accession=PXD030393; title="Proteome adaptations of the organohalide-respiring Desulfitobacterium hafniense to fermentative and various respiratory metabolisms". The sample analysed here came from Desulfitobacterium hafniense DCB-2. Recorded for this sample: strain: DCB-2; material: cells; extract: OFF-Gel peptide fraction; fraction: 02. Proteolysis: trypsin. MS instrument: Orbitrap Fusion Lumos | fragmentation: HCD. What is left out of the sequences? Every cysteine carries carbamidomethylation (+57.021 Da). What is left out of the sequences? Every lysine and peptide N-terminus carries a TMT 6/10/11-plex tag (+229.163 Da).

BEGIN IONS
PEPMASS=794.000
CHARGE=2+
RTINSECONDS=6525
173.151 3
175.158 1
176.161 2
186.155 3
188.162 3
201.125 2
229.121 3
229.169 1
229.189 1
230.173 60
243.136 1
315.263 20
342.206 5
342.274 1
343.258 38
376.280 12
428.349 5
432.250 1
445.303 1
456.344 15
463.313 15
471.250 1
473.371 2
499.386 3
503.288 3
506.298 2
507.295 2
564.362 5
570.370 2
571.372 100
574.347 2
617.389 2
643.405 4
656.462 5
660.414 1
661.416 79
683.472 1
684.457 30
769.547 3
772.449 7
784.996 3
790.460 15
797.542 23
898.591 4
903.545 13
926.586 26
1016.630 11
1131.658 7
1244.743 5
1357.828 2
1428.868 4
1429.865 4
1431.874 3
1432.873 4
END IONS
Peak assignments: int ID-CO 201.13, int ID 229.12, whole tag 230.17, int LE 243.14, a_1 315.26, int IDI 342.21, b_1 343.26, y_1 376.28, a_2 428.35, y_2-H2O 445.30, b_2 456.34, y_2 463.31, int DILE 471.25, y_3 564.36, b_3 571.37, y_4-H2O 643.41, a_4 656.46, y_4 661.42, b_4 684.46, a_5 769.55, y_5-H2O 772.45, precursor-H2O(2+) 785.00, y_5 790.46, b_5 797.54, a_6 898.59, y_6 903.55, b_6 926.59, y_7 1016.63, y_8 1131.66, y_9 1244.74
Likeliest peptide: LIDILEPTSK
Probability correct: 0.99
Alternative assignments: none found
Modifications: only the fixed ones | Formula: C67[13C]8H129N13[15N]2O21 | Theoretical neutral mass: 1585.9697 Da | Share of listed intensity explained: 90% | Backbone bonds with an ion: 9 of 9 | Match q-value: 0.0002 | Protein: Small ribosomal subunit protein uS10 (rpsJ, B8G1W5) | Precursor neutral mass: 1585.985 Da